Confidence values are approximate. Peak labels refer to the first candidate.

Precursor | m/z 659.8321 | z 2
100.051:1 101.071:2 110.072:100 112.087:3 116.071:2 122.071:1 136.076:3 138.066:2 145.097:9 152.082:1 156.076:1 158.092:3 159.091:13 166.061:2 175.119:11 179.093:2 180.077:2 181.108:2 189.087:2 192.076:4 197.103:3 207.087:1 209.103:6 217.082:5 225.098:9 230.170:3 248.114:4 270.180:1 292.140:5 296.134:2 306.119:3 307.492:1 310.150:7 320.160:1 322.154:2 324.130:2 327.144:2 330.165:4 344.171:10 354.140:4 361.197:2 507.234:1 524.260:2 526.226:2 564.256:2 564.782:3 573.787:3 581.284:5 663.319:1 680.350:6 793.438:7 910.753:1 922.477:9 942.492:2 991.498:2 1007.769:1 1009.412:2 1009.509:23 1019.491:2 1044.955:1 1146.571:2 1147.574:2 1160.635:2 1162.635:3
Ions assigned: 110.072 immonium H; 1009.509 y8; 159.091 immonium W; 175.119 y1; 344.171 y2-17; 922.477 y7; 225.098 int(HS); 145.097 a2; 310.150 b3; 793.438 y6; 209.103 int(AH); 680.350 y5; 581.284 y4; 217.082 int(SE); 292.140 b3-18; 330.165 int(SEL); 354.140 int(HSE); 573.787 y9^2; 112.087 immonium R-17; 136.076 immonium Y; 197.103 int(HS-28); 564.782 y9-18^2; 158.092 y1-17; 361.197 y2; 991.498 y8-18; 1147.574 y9 13C; 181.108 int(AH-28); 524.260 y3; 1146.571 y9; 526.226 b5; 296.134 int(AHS); 189.087 int(SE-28); 564.256 y4-17; 207.087 int(HS-18); 270.180 int(LVG); 320.160 b6^2; 507.234 y3-17; 663.319 y5-17
Assignment: TAHSELVGYWR
Confidence in the match: almost certain
Formula: C60H87N17O17
Mass error: +2.3 ppm
Explained intensity: 84%
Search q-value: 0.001
Source protein: Nipsnap homolog 3A (NIPSNAP3A, G1SU01)
Species: Oryctolagus cuniculus
Observed mass: 1317.650 Da
Order taken from the database: T1-A2

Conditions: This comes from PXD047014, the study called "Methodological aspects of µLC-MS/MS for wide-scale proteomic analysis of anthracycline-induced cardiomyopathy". Species of origin: Oryctolagus cuniculus. Recorded for this sample: strain: New Zealand White; material: left ventricular myocardium; tmt channels: daunorubicin-treated and saline control, 3 animals each. The digestion used trypsin. Fragment spectra were generated by HCD and measured on Q Exactive.